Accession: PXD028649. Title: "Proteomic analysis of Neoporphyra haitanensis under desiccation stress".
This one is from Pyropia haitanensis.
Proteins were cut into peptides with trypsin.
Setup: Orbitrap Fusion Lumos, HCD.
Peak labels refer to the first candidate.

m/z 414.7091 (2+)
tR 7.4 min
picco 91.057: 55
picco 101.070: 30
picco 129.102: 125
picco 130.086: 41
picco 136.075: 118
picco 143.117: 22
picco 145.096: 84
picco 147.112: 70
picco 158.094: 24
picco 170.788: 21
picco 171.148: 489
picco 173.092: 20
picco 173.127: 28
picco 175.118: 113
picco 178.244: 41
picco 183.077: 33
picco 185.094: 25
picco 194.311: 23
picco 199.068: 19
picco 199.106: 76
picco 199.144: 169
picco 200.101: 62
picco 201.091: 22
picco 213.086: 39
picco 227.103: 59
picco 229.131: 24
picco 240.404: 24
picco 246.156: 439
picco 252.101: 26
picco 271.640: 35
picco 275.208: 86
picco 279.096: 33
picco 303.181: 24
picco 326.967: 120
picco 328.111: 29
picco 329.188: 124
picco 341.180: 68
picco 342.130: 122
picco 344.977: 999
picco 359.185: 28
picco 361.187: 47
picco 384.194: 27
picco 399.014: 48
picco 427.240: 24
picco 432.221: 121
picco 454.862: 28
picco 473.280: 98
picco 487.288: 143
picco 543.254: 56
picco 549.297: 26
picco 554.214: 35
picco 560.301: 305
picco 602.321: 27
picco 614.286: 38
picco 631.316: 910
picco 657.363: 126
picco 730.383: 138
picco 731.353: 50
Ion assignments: y1 147.112 | y2 275.208 | y4 487.288 | y5 602.321 | y6 731.353 | b2 227.103 | b3 342.130 | b5 554.214 | y1-H2O 129.102 | y1-NH3 130.086 | a2 199.106
Best hit: PEDPDKK (uncertain, 55%)